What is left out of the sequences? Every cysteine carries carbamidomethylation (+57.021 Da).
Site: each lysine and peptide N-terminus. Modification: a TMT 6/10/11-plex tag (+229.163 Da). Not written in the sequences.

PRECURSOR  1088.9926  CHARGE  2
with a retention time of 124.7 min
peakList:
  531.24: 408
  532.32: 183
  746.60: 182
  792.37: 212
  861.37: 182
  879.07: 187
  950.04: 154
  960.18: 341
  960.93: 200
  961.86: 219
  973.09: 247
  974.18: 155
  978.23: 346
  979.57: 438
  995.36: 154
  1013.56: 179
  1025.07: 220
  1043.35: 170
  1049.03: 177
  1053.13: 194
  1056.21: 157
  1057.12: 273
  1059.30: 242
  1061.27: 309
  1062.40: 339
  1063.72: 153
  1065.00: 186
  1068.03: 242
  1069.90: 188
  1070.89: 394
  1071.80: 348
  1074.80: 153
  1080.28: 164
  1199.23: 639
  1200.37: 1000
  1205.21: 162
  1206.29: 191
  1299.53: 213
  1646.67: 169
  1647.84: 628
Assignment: SVDCTSVPEWFMSSCR
Chance of being right: 90%
Modified residues: only the fixed ones
Theoretical neutral mass: 2175.9590 Da
Backbone bonds with an ion: 5 of 15
Residues the ladder does not order: S1-D3, C4-T5, P8-E9, W10-R16
Interpreted peaks: 1199.23 y(9), 531.24 b(3), 978.23 b(7), 960.18 b(7)-H2O, 973.09 y(7), 792.37 b(5), 879.07 b(6), 532.32 b(3) isotope, 861.37 b(6)-H2O, 1646.67 y(13), 974.18 y(7) isotope

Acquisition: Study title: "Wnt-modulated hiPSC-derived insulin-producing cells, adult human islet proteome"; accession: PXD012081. The biological source of the sample is Homo sapiens. Sample conditions: run type: fraction series; material: hiPSC-derived pancreatic endocrine cells and adult pancreatic islets (mixed in TMT pool); extract: basic pH reversed-phase peptide fraction. Digestion was done with trypsin. Peptides were fragmented with CID and the spectra were recorded on Orbitrap Fusion. Expect fragment mass errors of up to 0.5 m/z.